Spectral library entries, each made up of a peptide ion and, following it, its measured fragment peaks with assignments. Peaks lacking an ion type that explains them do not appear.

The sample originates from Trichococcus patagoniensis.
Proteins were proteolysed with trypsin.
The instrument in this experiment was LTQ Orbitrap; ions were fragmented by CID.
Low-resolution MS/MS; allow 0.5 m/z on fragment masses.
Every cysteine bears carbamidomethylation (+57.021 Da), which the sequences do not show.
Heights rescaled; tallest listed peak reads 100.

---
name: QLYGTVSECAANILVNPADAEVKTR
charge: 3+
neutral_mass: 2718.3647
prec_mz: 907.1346
Mz: [352.2, 493.8, 550.8, 695.3, 826.9, 889.2, 890.0, 921.7, 986.4, 987.4, 1029.4, 1079.2, 1083.5, 1100.5, 1120.6, 1129.5, 1157.9, 1239.5, 1296.2, 1389.5, 1502.7]
I: [4.2, 4.1, 11.3, 6.9, 10.8, 9.0, 3.8, 6.8, 10.4, 4.6, 100.0, 25.4, 3.2, 12.3, 4.0, 8.8, 15.3, 45.6, 6.1, 9.5, 3.7]
label: ["y6++", "y9++", "y10++", "b13-H2O++", "y23+++", "y8", "y8 isotope", "y17++", "y9", "y9 isotope", "y19++", "y20++", "y10-NH3", "y10", "y21-H2O++", "y21++", "y22++", "y23++", "y24++", "b13-H2O", "b14-H2O"]
Confidence: high, 99%

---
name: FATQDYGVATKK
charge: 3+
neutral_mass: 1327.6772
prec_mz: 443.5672
Mz: [191.2, 218.9, 224.3, 364.9, 376.3, 383.1, 383.8, 429.3, 437.6, 447.3, 505.6, 545.1, 546.5, 547.4, 555.8, 563.1, 564.1, 582.4, 591.4, 603.3, 881.4]
I: [4.6, 9.9, 2.1, 10.7, 2.2, 2.1, 18.6, 2.8, 3.0, 9.7, 7.2, 6.8, 8.3, 2.2, 100.0, 4.6, 1.2, 18.5, 25.7, 4.6, 2.5]
label: ["a2", "b2", "y4++", "y10-H2O+++", "y3", "b7-H2O++", "y7++", "y4-H2O", "p-H2O+++", "y4", "y9++", "b5-H2O", "y5", "y5 isotope", "y10++", "b5", "b5 isotope", "y11-H2O++", "y11++", "y6", "y8"]
Confidence: high, 99%

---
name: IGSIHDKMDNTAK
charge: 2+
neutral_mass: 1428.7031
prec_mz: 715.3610
Mz: [353.0, 433.3, 508.1, 530.4, 548.4, 586.9, 605.3, 621.4, 623.2, 630.4, 642.2, 658.9, 679.1, 706.2, 751.3, 807.3, 808.2, 864.4, 882.5, 904.3, 922.3, 923.4, 979.2, 997.4, 998.5, 1041.5, 1059.3, 1111.3, 1212.3]
I: [6.8, 20.8, 24.2, 29.5, 15.9, 9.2, 12.3, 13.8, 38.9, 33.7, 32.0, 39.9, 22.2, 100.0, 8.2, 61.0, 12.4, 4.8, 7.8, 7.8, 59.9, 7.3, 9.0, 74.8, 6.6, 11.5, 52.5, 8.5, 12.8]
label: ["b4-H2O", "y4", "b5", "y9++", "y5", "y10++", "b6-H2O", "y11-H2O++", "b6", "y11++", "b12++", "y12++", "y6", "p-H2O++", "b7", "y7", "y7 isotope", "b8-H2O", "b8", "y8-H2O", "y8", "y8 isotope", "b9-H2O", "b9", "b9 isotope", "y9-H2O", "y9", "b10", "b11"]
Confidence: high, 99%